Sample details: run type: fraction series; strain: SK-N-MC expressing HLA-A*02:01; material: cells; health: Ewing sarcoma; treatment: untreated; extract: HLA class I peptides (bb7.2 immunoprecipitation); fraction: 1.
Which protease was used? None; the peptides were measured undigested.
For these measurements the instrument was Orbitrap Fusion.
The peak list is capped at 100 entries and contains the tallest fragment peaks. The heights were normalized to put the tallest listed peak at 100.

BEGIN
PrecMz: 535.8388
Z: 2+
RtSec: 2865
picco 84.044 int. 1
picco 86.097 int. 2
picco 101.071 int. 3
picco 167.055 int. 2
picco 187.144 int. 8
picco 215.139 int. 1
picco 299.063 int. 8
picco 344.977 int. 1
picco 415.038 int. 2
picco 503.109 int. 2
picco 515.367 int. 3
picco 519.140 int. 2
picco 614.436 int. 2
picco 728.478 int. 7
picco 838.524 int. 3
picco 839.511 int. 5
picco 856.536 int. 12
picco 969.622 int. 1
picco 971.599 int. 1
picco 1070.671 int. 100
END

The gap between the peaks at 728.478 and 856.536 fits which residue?
A difference of 128.058 is observed; it matches glutamine (Q), residue mass 128.059.

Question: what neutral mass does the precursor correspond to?
(m/z − 1.00728) × 2 = 1069.663 Da.

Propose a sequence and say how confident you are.
TLQNVLRKV (99%)

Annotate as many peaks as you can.
ion	m/z
Imm-Q-17	84.044
Imm-L/I	86.097
Imm-Q	101.071
a2	187.144
b2	215.139
y4	515.367
y5	614.436
y6	728.478
y7-17	839.511
y7	856.536
y8	969.622
p	1070.671

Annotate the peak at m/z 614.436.
The peak at m/z 614.436 is the ion y5, which here means the last 5 residues (VLRKV), charge 1+.

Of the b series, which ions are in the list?
b2.

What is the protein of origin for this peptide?
Importin subunit beta-1 (KPNB1, Q14974), residues 587 to 595.

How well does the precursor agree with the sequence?
Calc. m/z 535.8377, error +2.1 ppm.